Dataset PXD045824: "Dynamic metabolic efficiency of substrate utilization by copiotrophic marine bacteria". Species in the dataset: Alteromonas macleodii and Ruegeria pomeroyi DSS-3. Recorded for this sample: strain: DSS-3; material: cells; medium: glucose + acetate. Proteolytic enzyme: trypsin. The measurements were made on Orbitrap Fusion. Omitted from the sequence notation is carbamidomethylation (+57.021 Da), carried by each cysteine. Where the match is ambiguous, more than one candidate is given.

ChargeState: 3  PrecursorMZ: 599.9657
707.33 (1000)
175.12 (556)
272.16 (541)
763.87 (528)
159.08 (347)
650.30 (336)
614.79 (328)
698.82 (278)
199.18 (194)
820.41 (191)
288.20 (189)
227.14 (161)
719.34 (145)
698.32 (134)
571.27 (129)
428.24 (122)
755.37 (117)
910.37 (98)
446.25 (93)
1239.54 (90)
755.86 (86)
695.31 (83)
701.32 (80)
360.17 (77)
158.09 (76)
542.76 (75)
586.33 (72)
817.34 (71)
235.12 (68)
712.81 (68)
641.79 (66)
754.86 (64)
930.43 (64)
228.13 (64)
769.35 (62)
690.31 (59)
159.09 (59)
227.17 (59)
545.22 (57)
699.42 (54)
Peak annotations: 158.09 y1-NH3 | 159.08 b2 | 175.12 y1 | 199.18 int(LI-CO) | 227.17 int(LI) | 228.13 int(IN) | 272.16 b3 | 360.17 y6++ | 428.24 y3-H2O | 446.25 y3 | 542.76 y9++ | 571.27 y10++ | 614.79 y11++ | 641.79 y12-NH3++ | 650.30 y12++ | 698.32 y13-H2O++ | 698.82 y13-NH3++ | 707.33 y13++ | 719.34 y6 | 754.86 y14-H2O++ | 763.87 y14++ | 817.34 y7-NH3 | 820.41 y15++ | 930.43 y8-NH3
Possible identities:
#1 SALINASGHLDSADRDR - 0.99
PTMs: none
Calculated mass: 1796.8765 Da
Precursor mass error: -0.7 ppm
Matched intensity: 80%
Cleavages seen: 10 of 16
Source protein: Acyl-CoA dehydrogenase family protein (SPO0775, Q5LVC7)